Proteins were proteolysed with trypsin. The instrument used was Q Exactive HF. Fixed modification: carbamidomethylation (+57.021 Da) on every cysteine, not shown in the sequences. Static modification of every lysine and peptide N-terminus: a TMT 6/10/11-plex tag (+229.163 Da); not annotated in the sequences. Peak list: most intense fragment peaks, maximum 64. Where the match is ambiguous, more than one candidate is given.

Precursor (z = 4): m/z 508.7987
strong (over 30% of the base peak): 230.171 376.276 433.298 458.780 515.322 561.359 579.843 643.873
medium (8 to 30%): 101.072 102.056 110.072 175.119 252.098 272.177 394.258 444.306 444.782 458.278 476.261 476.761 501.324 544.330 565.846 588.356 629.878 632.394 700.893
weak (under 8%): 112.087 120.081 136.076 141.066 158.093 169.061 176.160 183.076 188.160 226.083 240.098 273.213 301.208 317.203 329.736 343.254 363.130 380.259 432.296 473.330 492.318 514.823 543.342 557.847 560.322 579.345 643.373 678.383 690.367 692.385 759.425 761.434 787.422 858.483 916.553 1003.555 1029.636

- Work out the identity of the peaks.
  376.276 y(1) +K
433.298 y(2) +G
561.359 y(3) +Q
632.394 y(4) +A
301.208 b(1) +A
329.736 b(2)++ +K
394.258 b(3)++ +E
916.553 b(4) +E
458.780 b(4)++
1029.636 b(5) +L
515.322 b(5)++
579.843 b(6)++ +E
643.873 b(7)++ +Q
700.893 b(8)++ +N
544.330 y(3)-NH3
692.385 b(8)-NH3++
273.213 a(1)
101.072 imm. Q
102.056 imm. E
230.171 intact tag

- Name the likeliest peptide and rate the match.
  AKEELEQNAQGK
Conf.: 99%
Competing matches: nothing close

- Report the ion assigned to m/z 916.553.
  m/z 916.553 is assigned as b(4), that is, the first 4 residues (AKEE), charge 1+.